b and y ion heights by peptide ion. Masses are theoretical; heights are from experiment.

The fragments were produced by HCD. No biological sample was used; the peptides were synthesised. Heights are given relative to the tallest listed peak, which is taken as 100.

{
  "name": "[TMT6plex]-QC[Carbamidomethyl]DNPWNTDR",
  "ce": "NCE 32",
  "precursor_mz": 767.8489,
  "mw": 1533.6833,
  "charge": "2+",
  "mz": [175.1190,290.1459,358.2288,391.1936,505.2365,518.2595,633.2864,691.3158,747.3293,788.3686,844.3821,902.4115,1017.4385,1030.4614,1144.5043,1177.4691,1245.5520,1360.5790],
  "relInt": [72.02,5.00,26.00,9.00,7.00,8.00,100.00,5.00,70.02,29.00,7.00,87.01,7.00,16.00,11.00,23.00,3.00,34.01],
  "label": ["y1","y2","b1","y3","y4","b2","b3","y5","b4","y6","b5","y7","y8","b6","b7","y9","b8","b9"]
}

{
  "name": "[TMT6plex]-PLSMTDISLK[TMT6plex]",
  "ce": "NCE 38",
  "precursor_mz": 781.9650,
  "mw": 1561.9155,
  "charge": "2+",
  "mz": [327.2230,376.2757,440.3070,489.3598,527.3391,576.3918,658.3796,689.4759,759.4272,804.5028,874.4542,905.5505,987.5382,1036.5909,1074.5703,1123.6230,1187.6543,1236.7070],
  "relInt": [9.00,100.00,58.98,33.01,52.00,60.01,26.00,75.98,17.00,21.00,95.02,25.00,23.00,16.00,21.00,23.00,7.00,6.00],
  "label": ["b1","y1","b2","y2","b3","y3","b4","y4","b5","y5","b6","y6","b7","y7","b8","y8","b9","y9"]
}

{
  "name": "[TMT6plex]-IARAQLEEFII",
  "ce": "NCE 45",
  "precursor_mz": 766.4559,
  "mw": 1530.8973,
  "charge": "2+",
  "mz": [132.1019,245.1860,343.2543,385.2477,414.2914,441.7898,506.3111,570.8323,641.4296,644.3666,769.4882,1011.6149,1140.6575],
  "relInt": [11.00,23.00,62.99,18.01,30.00,12.00,100.00,96.00,33.01,10.00,14.00,32.01,32.01],
  "label": ["y1","y2","b1","b5²⁺","b2","b6²⁺","b7²⁺","b8²⁺","b4","b9²⁺","b5","b7","b8"]
}

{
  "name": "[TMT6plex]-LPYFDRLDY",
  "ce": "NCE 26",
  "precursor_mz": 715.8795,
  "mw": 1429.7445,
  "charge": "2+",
  "mz": [182.0812,297.1081,343.2543,511.2870,544.7560,566.2933,567.8291,603.3704,625.3425,750.4388,865.4657,991.4520,1088.5048],
  "relInt": [2.00,3.00,66.99,10.00,2.00,16.00,3.00,4.00,100.00,3.00,10.00,1.00,49.00],
  "label": ["y1","y2","b1","b6²⁺","y8²⁺","y4","b7²⁺","b3","b8²⁺","b4","b5","y7","y8"]
}

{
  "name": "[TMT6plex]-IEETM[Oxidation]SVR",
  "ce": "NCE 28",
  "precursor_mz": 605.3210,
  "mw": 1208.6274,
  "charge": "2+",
  "mz": [175.1190,274.1874,343.2543,361.2194,472.2969,601.3395,609.3025,702.3871,738.3451,849.4225,867.3876,936.4546,1035.5229],
  "relInt": [100.00,16.00,56.98,13.00,38.99,64.99,45.00,10.00,16.00,18.01,28.00,20.00,20.00],
  "label": ["y1","y2","b1","y3","b2","b3","y5","b4","y6","b5","y7","b6","b7"]
}

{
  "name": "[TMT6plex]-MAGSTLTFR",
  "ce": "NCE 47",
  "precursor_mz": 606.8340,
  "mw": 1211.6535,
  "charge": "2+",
  "mz": [175.1190,322.1874,361.2107,423.2350,432.2478,489.2693,536.3191,576.3013,637.3668,677.3490,724.3988,781.4203,790.4330,852.4574,1038.5492],
  "relInt": [100.00,21.00,49.00,9.00,24.00,30.00,6.00,45.00,2.00,35.01,1.00,3.00,6.00,6.00,2.00],
  "label": ["y1","y2","b1","y3","b2","b3","y4","b4","y5","b5","y6","y7","b6","y8","b8"]
}

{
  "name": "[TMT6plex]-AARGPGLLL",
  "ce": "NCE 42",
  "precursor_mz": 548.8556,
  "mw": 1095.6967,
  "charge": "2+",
  "mz": [132.1019,245.1860,293.1871,341.7135,370.2242,426.7663,483.3083,528.3455,585.3670,739.4412,852.5253,965.6094],
  "relInt": [12.00,22.00,11.00,12.00,100.00,60.01,13.00,3.00,8.00,39.99,18.01,1.00],
  "label": ["y1","y2","b4²⁺","b5²⁺","b6²⁺","b7²⁺","b8²⁺","b3","b4","b6","b7","b8"]
}

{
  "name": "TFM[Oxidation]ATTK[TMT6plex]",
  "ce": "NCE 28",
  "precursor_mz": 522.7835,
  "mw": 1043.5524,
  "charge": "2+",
  "mz": [249.1234,376.2757,396.1588,398.7254,467.1959,472.2596,477.3234,568.2436,578.3711,649.4082,796.4436],
  "relInt": [20.00,46.00,32.01,75.00,15.00,11.00,79.00,8.00,93.02,100.00,29.00],
  "label": ["b2","y1","b3","y5²⁺","b4","y6²⁺","y2","b5","y3","y4","y5"]
}

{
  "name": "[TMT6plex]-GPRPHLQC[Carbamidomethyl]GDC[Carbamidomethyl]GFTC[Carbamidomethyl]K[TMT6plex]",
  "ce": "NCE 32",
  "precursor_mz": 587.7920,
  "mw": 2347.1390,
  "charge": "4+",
  "mz": [268.6568,319.1807,339.2048,376.2757,387.7322,392.5484,392.7149,411.5555,444.2743,449.8978,503.2414,508.3036,522.2485,536.3064,540.3455,588.3189,604.9539,616.8297,637.3541,674.3431,754.3584,782.8691,841.4440,856.4034,887.5413,906.9272],
  "relInt": [11.00,13.00,1.00,37.99,3.00,1.00,1.00,1.00,5.00,13.00,4.00,14.00,3.00,64.01,1.00,83.01,9.00,8.00,64.99,58.01,16.00,100.00,4.00,14.00,1.00,1.00],
  "label": ["y2²⁺","y3²⁺","b7³⁺","y1","b5²⁺","b8³⁺","y4²⁺","b9³⁺","b6²⁺","b10³⁺","b11³⁺","b7²⁺","b12³⁺","y2","b3","b8²⁺","b14³⁺","b9²⁺","y3","b10²⁺","b11²⁺","b12²⁺","y5","b13²⁺","b6","b14²⁺"]
}

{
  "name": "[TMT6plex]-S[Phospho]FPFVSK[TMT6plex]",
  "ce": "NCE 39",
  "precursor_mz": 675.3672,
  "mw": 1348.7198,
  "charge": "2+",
  "mz": [376.2757,397.1686,403.7523,463.3078,477.2865,544.2370,562.3762,709.4446,788.3582,806.4974,887.4266,953.5658],
  "relInt": [47.00,56.01,8.00,98.00,3.00,2.00,45.00,18.99,3.00,100.00,2.00,22.00],
  "label": ["y1","b1","y5²⁺","y2","y6²⁺","b2","y3","y4","b4","y5","b5","y6"]
}

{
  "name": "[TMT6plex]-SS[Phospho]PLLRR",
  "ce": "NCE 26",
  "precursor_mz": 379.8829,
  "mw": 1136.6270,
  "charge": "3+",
  "mz": [166.1137,175.1190,222.6557,317.2022,327.7241,331.2201,444.3041,482.2649,484.2006,694.3374],
  "relInt": [2.00,9.00,6.00,2.00,100.00,2.00,4.00,2.00,7.00,1.00],
  "label": ["y2²⁺","y1","y3²⁺","b1","y5²⁺","y2","y3","b6²⁺","b2","b4"]
}